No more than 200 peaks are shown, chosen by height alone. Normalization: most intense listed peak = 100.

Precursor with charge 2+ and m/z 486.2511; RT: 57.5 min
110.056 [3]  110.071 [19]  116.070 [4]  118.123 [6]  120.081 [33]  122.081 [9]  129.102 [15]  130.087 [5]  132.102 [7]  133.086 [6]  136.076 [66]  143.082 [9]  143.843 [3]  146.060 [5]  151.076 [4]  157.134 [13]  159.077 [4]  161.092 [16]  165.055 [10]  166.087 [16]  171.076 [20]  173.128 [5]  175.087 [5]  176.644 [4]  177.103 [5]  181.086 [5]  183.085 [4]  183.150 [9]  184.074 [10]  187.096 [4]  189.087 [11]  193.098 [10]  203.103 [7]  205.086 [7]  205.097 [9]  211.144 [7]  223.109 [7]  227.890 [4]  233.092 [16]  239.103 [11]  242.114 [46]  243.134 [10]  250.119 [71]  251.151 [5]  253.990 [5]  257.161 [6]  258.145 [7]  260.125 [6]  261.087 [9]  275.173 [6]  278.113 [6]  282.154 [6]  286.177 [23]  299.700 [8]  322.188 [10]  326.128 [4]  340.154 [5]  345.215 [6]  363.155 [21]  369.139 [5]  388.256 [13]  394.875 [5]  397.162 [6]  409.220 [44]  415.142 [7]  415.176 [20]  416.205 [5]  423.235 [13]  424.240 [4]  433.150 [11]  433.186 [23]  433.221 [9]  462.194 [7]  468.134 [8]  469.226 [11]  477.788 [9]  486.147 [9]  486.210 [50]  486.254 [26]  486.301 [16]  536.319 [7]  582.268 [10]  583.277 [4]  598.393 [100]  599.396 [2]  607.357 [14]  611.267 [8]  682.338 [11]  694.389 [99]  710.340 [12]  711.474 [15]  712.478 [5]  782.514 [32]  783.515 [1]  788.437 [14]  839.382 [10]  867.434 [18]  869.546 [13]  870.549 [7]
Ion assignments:
ion	m/z
y1	132.102
y3	286.177
y4	423.235
y5	536.319
y6	607.357
y7	694.389
b2	278.113
b2-NH3	261.087
a2	250.119
p++	486.254
int(AIH)	322.188
int(SAIH)	409.220
H immonium	110.071
Y immonium	136.076
y4 isotope	424.240
Best match: NYSAIHPGL (prob. 99%)
Modified residues: none
Theoretical neutral mass: 970.4872 Da
Explained intensity: 31%
Backbone bonds with an ion: 6 of 8
Precursor neutral mass: 970.488 Da
Order taken from the database: N1-Y2, P7-G8

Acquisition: Material from Homo sapiens was analysed. Experimental condition: material: primary tumor tissue (sigmoid colon); clinical group: colon adenocarcinoma; extract: HLA class I peptides (W6/32 immunoprecipitation). Keep in mind that nobody digested this sample with a protease before measuring it. The instrument in this experiment was Orbitrap Ascend.